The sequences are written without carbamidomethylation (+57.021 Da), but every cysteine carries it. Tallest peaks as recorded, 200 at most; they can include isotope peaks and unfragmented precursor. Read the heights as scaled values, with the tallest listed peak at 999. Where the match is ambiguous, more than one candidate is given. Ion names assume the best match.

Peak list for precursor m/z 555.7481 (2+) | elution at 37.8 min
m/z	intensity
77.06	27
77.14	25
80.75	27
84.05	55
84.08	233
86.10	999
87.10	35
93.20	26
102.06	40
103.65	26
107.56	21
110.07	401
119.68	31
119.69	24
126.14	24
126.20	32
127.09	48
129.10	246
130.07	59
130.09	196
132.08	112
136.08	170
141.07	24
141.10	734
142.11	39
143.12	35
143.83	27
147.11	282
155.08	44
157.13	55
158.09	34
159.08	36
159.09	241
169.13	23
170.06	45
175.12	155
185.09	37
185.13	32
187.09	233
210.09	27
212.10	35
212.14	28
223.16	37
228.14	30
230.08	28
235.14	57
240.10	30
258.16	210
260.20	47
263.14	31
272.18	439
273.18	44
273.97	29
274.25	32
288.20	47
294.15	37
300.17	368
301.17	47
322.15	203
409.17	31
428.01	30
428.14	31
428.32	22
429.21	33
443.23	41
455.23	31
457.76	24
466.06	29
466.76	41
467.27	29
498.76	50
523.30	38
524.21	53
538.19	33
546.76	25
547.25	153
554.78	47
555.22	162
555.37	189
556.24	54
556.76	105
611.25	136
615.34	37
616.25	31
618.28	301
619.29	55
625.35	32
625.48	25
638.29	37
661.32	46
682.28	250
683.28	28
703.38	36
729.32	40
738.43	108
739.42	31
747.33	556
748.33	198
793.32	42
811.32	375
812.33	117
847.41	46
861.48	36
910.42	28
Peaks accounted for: 86.10 is imm(L/I), 747.33 is y7-CH4SO, 272.18 is a2, 811.32 is y7, 300.17 is b2, 618.28 is y6-CH4SO, 682.28 is y6, 159.09 is imm(W), 258.16 is y2-CH4SO, 322.15 is y2, 748.33 is y7-CH4SO isotope, 175.12 is y1, 547.25 is y5-CH4SO, 611.25 is y5, 812.33 is y7 isotope, 619.29 is y6-CH4SO isotope, 84.05 is imm(E-H2O), 524.21 is y4, 301.17 is b2 isotope, 273.18 is a2 isotope, 793.32 is y7-H2O, 102.06 is imm(E), 87.10 is imm(L/I) isotope, 158.09 is y1-NH3, 429.21 is b3, 683.28 is y6 isotope
Rank 1: LWEASSDM[+15.9949]R
Certainty: firm
Mods: oxidation on M8 | Elemental formula: C46H71N13O17S | Theoretical neutral mass: 1109.4812 Da | Precursor mass error: +0.4 ppm

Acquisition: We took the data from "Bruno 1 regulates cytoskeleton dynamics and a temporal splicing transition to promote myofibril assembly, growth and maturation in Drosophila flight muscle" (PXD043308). Species sampled: Drosophila melanogaster. Recorded for this sample: material: flight muscle. enzyme=trypsin. These are HCD spectra acquired on Q Exactive HF.